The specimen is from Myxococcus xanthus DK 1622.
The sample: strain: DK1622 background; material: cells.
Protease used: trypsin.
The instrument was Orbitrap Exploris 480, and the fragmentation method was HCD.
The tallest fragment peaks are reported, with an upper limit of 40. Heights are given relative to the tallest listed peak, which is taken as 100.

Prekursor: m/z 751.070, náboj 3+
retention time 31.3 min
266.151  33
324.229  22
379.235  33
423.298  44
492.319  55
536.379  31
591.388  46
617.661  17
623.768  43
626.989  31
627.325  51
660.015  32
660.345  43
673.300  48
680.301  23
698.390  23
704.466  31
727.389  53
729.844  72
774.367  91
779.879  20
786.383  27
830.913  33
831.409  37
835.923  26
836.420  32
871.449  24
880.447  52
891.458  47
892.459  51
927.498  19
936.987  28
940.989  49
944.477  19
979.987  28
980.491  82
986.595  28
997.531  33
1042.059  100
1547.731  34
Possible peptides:
  APPLLVIPPRPDEGGGMDHVIA [highly likely, 90%]
Theoretical neutral mass: 2250.1831 Da
Share of listed intensity explained: 47%
Backbone bonds with an ion: 7 of 21
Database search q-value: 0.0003
Source protein: Serine aminopeptidase S33 domain-containing protein (MXAN_3284, Q1D790)
Residues: 31-52
Species: Myxococcus xanthus
Neutral mass: 2250.188 Da
What each peak is:
* 266.151 = b3+
* 324.229 = int PLL
* 379.235 = b4+
* 423.298 = int PLLV
* 492.319 = b5+
* 536.379 = int PLLVI
* 591.388 = b6+
* 704.466 = b7+
* 727.389 = y21+++
* 774.367 = y15++
* 830.913 = y16++
* 831.409 = y16++ 13C
* 871.449 = y17-H2O++
* 880.447 = y17++
* 936.987 = y18++
* 1042.059 = y20++
* 1547.731 = y15+